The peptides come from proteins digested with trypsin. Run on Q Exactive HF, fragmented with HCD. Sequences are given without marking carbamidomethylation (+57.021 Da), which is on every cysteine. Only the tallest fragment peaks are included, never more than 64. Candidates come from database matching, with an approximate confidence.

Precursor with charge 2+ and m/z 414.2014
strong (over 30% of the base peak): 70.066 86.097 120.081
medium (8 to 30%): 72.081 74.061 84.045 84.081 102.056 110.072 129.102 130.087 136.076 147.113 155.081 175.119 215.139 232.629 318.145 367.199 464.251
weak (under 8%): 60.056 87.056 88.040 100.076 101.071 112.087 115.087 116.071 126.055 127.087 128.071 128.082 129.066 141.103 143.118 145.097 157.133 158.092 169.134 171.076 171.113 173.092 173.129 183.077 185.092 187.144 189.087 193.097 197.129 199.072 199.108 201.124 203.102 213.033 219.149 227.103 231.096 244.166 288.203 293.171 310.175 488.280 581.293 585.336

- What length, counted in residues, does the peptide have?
  7 residues in total.

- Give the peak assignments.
  * 147.113 = y1 +K
* 310.175 = y2 +Y
* 367.199 = y3 +G
* 464.251 = y4 +P
* 232.629 = y4²⁺
* 129.102 = y1-H2O
* 130.087 = y1-NH3
* 199.072 = b2-H2O
* 102.056 = a1
* 189.087 = a2
* 127.087 = int(PG-CO)
* 155.081 = int(PG)
* 318.145 = int(PGY)
* 70.066 = Imm-P
* 84.045 = Imm-E-H2O
* 84.081 = Imm-K-NH3
* 120.081 = Imm-F
* 136.076 = Imm-Y

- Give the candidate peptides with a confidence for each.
  ESFPGYK (0.90)

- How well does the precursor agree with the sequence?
  The theoretical m/z is 414.2003, which gives an error of +2.6 ppm.

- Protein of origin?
  Intron-binding protein aquarius (emb-4, Q9U1Q7, Caenorhabditis elegans), residues 737 to 743.

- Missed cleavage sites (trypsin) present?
  Count: 0.